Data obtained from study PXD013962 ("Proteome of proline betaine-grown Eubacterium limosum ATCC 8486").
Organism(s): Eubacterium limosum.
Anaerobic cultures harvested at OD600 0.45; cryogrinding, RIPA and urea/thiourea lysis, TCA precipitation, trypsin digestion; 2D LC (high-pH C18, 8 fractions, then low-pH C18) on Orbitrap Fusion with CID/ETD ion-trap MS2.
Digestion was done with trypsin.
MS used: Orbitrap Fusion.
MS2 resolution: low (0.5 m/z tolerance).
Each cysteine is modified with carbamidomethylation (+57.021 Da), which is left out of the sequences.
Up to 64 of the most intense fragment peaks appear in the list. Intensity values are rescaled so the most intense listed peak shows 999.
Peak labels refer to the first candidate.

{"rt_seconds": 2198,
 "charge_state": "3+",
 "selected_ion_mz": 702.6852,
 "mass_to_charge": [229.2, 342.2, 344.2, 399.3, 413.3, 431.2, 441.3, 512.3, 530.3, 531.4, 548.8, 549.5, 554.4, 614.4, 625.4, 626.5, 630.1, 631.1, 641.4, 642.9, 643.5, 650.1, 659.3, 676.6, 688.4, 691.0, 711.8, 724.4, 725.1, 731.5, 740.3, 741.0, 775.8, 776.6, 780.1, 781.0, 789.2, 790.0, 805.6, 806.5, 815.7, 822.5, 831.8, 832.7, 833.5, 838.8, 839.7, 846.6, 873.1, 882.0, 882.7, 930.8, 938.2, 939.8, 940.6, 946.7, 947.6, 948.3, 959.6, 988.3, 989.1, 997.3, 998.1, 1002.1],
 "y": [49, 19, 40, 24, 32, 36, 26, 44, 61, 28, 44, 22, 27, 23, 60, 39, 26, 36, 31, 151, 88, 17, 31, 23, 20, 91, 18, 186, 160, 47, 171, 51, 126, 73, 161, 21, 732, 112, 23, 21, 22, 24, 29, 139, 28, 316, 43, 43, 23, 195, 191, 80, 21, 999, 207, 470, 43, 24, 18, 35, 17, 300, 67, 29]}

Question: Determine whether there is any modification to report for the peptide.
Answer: No, none.

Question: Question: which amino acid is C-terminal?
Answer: K, lysine.

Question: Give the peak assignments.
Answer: 731.5 is y7 | 846.6 is y8 +D | 959.6 is y9 +I | 548.8 is y10^2 +H | 614.4 is y11^2 +M | 642.9 is y12^2 +G | 724.4 is y13^2 +Y | 789.2 is y14^2 +E | 838.8 is y15^2 +V | 882.0 is y16^2 +S | 939.8 is y17^2 +D | 997.3 is y18^2 +D | 229.2 is b2 +LD | 344.2 is b3 +D | 431.2 is b4 +S | 530.3 is b5 +V | 659.3 is b6 +E | 822.5 is b7 +Y | 688.4 is b12^2 | 413.3 is b4-18 | 512.3 is b5-18

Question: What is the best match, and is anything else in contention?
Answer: LDDSVEYGMHIDSILASLK
Confidence: 99%
Not ruled out: -